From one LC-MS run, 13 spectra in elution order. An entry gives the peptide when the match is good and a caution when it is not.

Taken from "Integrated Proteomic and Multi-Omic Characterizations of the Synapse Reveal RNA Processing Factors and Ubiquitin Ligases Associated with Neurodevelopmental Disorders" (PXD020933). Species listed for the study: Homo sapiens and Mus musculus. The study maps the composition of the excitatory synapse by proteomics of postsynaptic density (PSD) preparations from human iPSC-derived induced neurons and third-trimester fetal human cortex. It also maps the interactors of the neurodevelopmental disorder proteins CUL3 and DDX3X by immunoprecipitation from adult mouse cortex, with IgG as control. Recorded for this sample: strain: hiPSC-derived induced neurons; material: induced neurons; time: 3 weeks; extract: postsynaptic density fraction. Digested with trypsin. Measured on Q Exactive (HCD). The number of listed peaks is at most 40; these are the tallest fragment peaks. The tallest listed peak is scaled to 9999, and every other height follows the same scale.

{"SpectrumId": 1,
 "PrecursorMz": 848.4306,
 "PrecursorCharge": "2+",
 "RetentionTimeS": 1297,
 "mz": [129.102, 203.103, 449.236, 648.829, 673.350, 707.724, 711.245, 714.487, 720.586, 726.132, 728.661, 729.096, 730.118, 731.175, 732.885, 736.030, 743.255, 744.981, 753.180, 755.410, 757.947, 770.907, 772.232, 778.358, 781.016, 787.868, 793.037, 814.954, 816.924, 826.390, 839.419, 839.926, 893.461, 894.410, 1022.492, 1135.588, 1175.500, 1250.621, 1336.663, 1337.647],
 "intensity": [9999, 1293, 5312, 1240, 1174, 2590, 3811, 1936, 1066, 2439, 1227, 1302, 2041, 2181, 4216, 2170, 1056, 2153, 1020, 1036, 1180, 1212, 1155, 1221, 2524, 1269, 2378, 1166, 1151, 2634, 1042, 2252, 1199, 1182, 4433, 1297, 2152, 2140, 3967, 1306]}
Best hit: TEKSNIEETTISSQK at M+1
Match confidence: 0.90
Ion assignments:
* 129.102 = y1-H2O
* 203.103 = a2
* 449.236 = y4
* 673.350 = b6
* 732.885 = y13++
* 839.419 = precursor-NH3++
* 839.926 = precursor-NH3++ 13C
* 893.461 = y8
* 1022.492 = y9
* 1135.588 = y10
* 1336.663 = y12

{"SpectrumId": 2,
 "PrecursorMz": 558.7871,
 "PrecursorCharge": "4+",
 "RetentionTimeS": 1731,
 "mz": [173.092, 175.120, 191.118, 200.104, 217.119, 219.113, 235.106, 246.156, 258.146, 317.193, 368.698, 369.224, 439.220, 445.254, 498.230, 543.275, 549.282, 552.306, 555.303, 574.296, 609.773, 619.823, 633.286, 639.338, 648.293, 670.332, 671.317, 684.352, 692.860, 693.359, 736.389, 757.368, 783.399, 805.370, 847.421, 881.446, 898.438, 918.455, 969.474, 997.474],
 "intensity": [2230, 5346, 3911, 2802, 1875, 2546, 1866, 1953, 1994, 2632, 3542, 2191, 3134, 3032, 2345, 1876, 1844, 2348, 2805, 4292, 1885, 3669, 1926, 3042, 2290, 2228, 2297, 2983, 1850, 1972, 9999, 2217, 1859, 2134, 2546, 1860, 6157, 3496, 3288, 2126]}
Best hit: SSEKKPLPGNAEEQPSLYEK at M+1
Match confidence: 0.90
Ion assignments:
* 258.146 = y2-H2O
* 368.698 = y6++
* 439.220 = y3
* 543.275 = b5-NH3
* 552.306 = y4
* 555.303 = b11++
* 619.823 = b12++
* 639.338 = y5
* 684.352 = b13++
* 736.389 = y6
* 847.421 = y7-NH3

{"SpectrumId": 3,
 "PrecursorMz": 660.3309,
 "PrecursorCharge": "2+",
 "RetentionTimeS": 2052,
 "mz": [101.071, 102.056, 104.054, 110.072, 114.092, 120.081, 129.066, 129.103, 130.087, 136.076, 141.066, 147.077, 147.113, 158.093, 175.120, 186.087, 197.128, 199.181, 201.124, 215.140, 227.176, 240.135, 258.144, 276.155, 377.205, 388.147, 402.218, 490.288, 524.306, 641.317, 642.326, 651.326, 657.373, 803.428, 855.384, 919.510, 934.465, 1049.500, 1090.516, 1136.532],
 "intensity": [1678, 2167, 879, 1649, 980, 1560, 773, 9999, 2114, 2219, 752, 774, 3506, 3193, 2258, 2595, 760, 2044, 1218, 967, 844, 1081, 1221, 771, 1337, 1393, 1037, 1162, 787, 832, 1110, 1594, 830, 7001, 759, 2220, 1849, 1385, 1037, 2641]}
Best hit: C[Pyro-carbamidomethyl]EKGTTAVLTEK
Match confidence: 0.75
Next best: none of these (prob. 0.25)
Ion assignments:
* 102.056 = imm(E)
* 129.103 = y1-H2O
* 130.087 = y1-NH3
* 147.113 = y1
* 258.144 = y2-H2O
* 276.155 = y2
* 377.205 = y3
* 490.288 = y4
* 524.306 = y10++
* 651.326 = precursor-H2O++
* 919.510 = y9

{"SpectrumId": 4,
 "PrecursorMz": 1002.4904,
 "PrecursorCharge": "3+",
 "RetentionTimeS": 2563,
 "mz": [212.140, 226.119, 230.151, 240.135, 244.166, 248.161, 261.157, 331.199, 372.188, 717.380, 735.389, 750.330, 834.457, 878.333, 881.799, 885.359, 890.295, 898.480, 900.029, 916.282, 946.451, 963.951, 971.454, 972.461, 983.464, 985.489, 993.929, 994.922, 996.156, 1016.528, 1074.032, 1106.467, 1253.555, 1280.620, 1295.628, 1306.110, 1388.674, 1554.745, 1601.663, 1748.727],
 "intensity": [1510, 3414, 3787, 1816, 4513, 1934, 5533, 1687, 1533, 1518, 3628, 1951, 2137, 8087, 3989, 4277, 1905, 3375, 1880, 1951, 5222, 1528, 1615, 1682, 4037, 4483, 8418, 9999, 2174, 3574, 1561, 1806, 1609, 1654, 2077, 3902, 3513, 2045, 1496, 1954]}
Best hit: TKSEN[Deamidated]GLEFTSSGSANTETTKVTGSLETK
Match confidence: 0.30
Next best: TKSENGLEFTSSGSAN[Deamidated]TETTKVTGSLETK (prob. 0.20); none of these (prob. 0.50)
The peaks do not settle the modification site.
Ion assignments for the leading candidate:
* 212.140 = b2-H2O
* 230.151 = b2
* 248.161 = y2
* 717.380 = y7-H2O
* 735.389 = y7
* 834.457 = y8
* 1280.620 = y25++

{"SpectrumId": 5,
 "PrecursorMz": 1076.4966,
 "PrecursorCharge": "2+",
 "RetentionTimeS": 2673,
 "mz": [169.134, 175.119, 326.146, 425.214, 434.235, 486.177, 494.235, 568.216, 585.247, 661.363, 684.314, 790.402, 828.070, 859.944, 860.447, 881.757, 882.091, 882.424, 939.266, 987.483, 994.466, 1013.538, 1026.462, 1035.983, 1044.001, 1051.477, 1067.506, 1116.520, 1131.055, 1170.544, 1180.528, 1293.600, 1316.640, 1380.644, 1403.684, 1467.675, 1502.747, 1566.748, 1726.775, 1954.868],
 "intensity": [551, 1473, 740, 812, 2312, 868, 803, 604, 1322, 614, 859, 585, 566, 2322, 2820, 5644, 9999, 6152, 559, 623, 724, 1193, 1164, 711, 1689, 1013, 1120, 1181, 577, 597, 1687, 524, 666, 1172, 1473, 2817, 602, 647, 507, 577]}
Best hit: VPNNC[Carbamidomethyl]VSSIENM[Oxidation]ENISTAR at M+1
Match confidence: 0.99
Ion assignments:
* 169.134 = a2
* 175.119 = y1
* 326.146 = PNN internal
* 425.214 = b4
* 434.235 = y4
* 486.177 = PNNC[Carbamidomethyl] internal
* 568.216 = b5-NH3
* 585.247 = b5
* 661.363 = y6
* 684.314 = b6
* 790.402 = y7
* 987.483 = y9-CH4SO
* 994.466 = y18-CH4SO++
* 1026.462 = y18++
* 1044.001 = precursor-CH4SO++
* 1051.477 = y9
* 1180.528 = y10
* 1293.600 = y11
* 1316.640 = y12-CH4SO
* 1380.644 = y12
* 1403.684 = y13-CH4SO
* 1467.675 = y13
* 1502.747 = y14-CH4SO
* 1566.748 = y14
* 1726.775 = y15
* 1954.868 = y17

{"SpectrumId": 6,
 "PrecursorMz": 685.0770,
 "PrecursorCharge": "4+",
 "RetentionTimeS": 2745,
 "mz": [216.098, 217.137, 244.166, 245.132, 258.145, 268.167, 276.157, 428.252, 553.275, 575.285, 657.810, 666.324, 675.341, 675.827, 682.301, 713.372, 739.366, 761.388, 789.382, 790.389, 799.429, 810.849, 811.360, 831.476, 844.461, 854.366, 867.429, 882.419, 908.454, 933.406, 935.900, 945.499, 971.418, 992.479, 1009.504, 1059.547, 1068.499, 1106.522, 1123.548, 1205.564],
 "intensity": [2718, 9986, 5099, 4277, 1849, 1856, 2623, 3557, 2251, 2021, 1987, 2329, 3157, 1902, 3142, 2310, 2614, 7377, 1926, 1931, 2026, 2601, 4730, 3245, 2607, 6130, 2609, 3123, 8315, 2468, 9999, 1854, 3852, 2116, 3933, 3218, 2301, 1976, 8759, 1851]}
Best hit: [Delta:H(2)C(2)]-IQKVDVYDEGSYTC[Carbamidomethyl]SVQTQHEPK
Match confidence: 0.30
Next best: none of these (prob. 0.70)
Ion assignments:
* 244.166 = y2
* 268.167 = b2
* 657.810 = y11++
* 739.366 = y6
* 811.360 = y14++
* 867.429 = y7
* 933.406 = y16++

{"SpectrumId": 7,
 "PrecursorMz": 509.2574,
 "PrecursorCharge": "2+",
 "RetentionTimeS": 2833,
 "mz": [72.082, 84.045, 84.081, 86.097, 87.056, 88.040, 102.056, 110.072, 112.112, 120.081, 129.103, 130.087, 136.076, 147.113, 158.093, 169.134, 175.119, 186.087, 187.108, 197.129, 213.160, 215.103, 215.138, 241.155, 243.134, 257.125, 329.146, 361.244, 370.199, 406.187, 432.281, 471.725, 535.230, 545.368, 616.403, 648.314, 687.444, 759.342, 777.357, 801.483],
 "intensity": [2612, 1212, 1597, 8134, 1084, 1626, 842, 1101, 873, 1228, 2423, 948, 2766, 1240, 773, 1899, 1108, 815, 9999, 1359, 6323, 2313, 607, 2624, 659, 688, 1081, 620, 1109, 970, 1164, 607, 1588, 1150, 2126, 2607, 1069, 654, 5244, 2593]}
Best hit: [Delta:H(2)C(2)]-TLEIEAC[Carbamidomethyl]R
Match confidence: 0.55
Next best: none of these (prob. 0.45)
Ion assignments:
* 84.045 = imm(E-H2O)
* 86.097 = imm(L/I)
* 102.056 = imm(E)
* 158.093 = y1-NH3
* 175.119 = y1
* 213.160 = a2
* 241.155 = b2
* 370.199 = b3
* 406.187 = y3
* 535.230 = y4
* 648.314 = y5
* 759.342 = y6-H2O
* 777.357 = y6

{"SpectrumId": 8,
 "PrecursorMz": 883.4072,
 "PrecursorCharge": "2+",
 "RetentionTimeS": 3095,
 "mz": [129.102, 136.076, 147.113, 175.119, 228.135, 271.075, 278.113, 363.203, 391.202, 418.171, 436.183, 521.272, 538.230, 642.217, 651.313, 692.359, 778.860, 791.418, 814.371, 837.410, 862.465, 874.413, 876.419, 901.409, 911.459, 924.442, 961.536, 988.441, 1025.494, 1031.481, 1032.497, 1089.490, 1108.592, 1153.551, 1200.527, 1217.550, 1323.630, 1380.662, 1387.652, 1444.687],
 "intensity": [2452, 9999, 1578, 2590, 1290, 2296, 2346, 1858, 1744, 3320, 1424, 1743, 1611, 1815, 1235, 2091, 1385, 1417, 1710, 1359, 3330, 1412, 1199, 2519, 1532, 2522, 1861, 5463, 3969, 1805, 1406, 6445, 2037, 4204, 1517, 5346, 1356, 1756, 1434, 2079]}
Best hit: SAYGGLQTSSYLM[Oxidation]S[Formyl]TR
Match confidence: 0.70
Next best: SAYGGLQTSSYLM[Oxidation]ST[Formyl]R (prob. 0.20)
The peaks do not settle the modification site.
Ion assignments for the leading candidate:
* 136.076 = imm(Y)
* 175.119 = y1
* 228.135 = GGL internal
* 278.113 = YGG internal
* 418.171 = b5-H2O
* 436.183 = b5
* 538.230 = y4
* 651.313 = y5
* 814.371 = y6
* 837.410 = y7-CH4SO
* 901.409 = y7
* 924.442 = y8-CH4SO
* 988.441 = y8
* 1025.494 = y9-CH4SO
* 1089.490 = y9
* 1153.551 = y10-CH4SO
* 1200.527 = y10-NH3
* 1217.550 = y10
* 1387.652 = y12

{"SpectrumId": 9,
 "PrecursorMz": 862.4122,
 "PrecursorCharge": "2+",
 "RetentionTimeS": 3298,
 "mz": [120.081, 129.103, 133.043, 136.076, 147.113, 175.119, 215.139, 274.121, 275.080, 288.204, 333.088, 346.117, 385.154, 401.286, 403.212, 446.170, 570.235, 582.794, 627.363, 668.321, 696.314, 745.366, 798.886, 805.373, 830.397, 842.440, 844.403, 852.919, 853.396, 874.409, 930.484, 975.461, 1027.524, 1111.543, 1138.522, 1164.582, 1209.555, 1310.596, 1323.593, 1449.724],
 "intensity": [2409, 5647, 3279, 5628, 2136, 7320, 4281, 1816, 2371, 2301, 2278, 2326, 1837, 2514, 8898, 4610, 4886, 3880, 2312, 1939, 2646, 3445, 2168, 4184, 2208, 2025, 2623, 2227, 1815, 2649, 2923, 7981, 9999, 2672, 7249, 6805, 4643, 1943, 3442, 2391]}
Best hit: IC[Carbamidomethyl]GDIHGQYYDLLR at M+1
Match confidence: 0.90
Ion assignments:
* 133.043 = imm(C(cam))
* 136.076 = imm(Y)
* 175.119 = y1
* 274.121 = b2
* 288.204 = y2
* 333.088 = C[Carbamidomethyl]GD internal
* 401.286 = y3
* 446.170 = b4
* 582.794 = y9++
* 668.321 = a6
* 696.314 = b6
* 805.373 = y13++
* 842.440 = y6
* 852.919 = precursor-H2O++
* 853.396 = precursor-NH3++
* 1027.524 = y8
* 1164.582 = y9
* 1449.724 = y12

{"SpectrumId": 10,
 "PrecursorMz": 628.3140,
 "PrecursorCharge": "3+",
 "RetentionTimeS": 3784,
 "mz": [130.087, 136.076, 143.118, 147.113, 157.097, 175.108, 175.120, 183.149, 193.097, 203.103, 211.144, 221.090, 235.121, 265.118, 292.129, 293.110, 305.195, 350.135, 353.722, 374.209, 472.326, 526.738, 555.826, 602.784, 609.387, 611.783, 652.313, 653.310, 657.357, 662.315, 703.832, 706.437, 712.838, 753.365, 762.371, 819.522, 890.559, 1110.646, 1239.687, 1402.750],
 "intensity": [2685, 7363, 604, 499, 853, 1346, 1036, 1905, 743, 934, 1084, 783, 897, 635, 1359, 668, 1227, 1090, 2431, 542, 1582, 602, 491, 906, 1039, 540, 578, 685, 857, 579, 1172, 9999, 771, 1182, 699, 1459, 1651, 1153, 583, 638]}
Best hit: KSASEGTTLSSEDRSTPK at M+2
Match confidence: 0.50
Next best: none of these (prob. 0.50)
Ion assignments:
* 130.087 = y1-NH3
* 147.113 = y1
* 374.209 = b4
* 762.371 = b8

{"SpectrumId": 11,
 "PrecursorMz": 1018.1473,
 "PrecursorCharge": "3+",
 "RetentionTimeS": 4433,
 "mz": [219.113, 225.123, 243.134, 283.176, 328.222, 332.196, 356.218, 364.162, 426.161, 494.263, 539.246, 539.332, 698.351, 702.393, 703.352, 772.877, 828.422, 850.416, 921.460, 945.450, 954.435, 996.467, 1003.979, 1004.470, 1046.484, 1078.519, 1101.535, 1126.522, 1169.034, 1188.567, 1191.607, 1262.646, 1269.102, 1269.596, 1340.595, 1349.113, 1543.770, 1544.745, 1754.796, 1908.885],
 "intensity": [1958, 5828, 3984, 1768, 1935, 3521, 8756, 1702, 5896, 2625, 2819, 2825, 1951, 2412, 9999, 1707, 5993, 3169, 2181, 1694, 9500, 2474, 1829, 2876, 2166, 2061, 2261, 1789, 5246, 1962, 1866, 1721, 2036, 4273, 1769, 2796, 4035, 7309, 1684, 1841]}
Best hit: SGDAAIVDMVPGK[Carbamidomethyl]PMC[Carbamidomethyl]VESFSDYPPLGR
Match confidence: 0.35
Next best: none of these (prob. 0.65)
Ion assignments:
* 539.332 = y5
* 698.351 = b14++
* 702.393 = y6
* 1269.596 = y22++
* 1754.796 = y15

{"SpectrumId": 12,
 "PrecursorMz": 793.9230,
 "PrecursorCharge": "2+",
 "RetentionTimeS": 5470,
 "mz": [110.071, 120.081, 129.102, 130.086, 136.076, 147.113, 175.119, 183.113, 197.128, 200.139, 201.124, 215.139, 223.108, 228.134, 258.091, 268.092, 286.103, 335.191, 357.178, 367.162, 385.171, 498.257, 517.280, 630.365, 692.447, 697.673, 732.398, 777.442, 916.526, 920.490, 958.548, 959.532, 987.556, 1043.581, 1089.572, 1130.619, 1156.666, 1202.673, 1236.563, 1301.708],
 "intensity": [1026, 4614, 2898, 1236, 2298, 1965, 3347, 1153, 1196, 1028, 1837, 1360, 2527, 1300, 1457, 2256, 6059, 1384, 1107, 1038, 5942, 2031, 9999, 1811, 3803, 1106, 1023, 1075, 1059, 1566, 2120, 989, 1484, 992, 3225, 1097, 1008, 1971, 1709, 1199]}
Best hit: [Acetyl]-ENVIMSQILPC[Carbamidomethyl]IK
Match confidence: 0.85
Next best: none of these (prob. 0.15)
Ion assignments:
* 129.102 = y1-H2O
* 130.086 = y1-NH3
* 147.113 = y1
* 258.091 = PC[Carbamidomethyl] internal
* 268.092 = b2-H2O
* 286.103 = b2
* 357.178 = a3
* 367.162 = b3-H2O
* 385.171 = b3
* 498.257 = b4
* 517.280 = y4
* 630.365 = y5
* 958.548 = y8
* 1089.572 = y9
* 1202.673 = y10

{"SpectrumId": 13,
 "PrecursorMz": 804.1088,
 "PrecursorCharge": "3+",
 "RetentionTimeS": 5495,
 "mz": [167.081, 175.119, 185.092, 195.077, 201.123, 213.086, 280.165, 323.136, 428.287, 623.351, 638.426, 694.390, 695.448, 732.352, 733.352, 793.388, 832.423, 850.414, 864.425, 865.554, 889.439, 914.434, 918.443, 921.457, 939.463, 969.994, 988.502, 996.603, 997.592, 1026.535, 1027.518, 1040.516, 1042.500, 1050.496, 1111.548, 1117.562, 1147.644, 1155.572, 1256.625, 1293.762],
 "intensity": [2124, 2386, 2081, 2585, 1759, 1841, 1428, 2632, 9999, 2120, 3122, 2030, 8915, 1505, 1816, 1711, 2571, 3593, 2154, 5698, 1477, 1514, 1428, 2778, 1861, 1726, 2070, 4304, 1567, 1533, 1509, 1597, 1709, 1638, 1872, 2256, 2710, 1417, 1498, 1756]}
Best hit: IVSW[Dioxidation]SQVGVEPSIMGIGPIPAIK
Match confidence: 0.35
Next best: none of these (prob. 0.65)
Ion assignments:
* 167.081 = PS-H2O internal
* 185.092 = PS internal
* 201.123 = SI internal
* 428.287 = y4
* 638.426 = y6
* 695.448 = y7
* 733.352 = b6
* 832.423 = b7
* 865.554 = y9
* 889.439 = b8
* 988.502 = b9
* 996.603 = y10
* 1117.562 = b10
* 1293.762 = y13